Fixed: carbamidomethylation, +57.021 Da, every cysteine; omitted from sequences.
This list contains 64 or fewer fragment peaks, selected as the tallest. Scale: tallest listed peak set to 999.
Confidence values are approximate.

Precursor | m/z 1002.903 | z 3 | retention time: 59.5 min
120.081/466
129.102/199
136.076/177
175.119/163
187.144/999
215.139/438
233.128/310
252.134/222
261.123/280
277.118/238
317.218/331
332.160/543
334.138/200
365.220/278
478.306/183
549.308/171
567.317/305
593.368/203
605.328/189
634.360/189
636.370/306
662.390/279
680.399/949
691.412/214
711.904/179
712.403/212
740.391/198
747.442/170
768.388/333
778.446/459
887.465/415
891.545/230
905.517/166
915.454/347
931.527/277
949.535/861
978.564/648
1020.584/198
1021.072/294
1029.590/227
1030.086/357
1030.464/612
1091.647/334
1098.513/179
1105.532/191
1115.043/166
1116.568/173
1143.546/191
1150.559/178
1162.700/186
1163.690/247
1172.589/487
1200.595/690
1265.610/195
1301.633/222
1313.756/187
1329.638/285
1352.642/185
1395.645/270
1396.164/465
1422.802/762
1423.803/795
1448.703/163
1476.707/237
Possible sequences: {"SPPLTALPTAPPGLLGTPYAISLSNFIGLK": "fairly confident"}
Chemical formula: C142H228N32O39
From protein: Poly(rC)-binding protein 4 (PCBP4, P57723)
Position in protein: 332-361
Protein's organism: Homo sapiens
Measured neutral mass: 3005.687 Da
Order not shown by the fragments: S1-A6, P8-A10, P11-L14, L15-T17, P18-Y19, S22-L23, N25-I27, G28-K30
Peak assignments: 120.081 immonium F, 129.102 y1-H2O, 136.076 immonium Y, 252.134 int(PPG), 317.218 y3, 332.160 int(PYA), 365.220 int(PPGL), 478.306 int(PPGLL), 549.308 b6-H2O, 567.317 b6, 593.368 int(PPLTAL), 662.390 b7-H2O, 680.399 b7, 691.412 y6, 711.904 y13++, 712.403 y13++ 13C, 778.446 y7, 931.527 b10-H2O, 949.535 b10, 978.564 y9, 1020.584 y20-H2O++, 1021.072 y20-NH3++, 1029.590 y20++, 1030.086 y20++ 13C, 1091.647 y10, 1162.700 y11, 1313.756 b14, 1422.802 y13, 1423.803 y13 13C

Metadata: The specimen is from Homo sapiens. Which fragmentation method? HCD.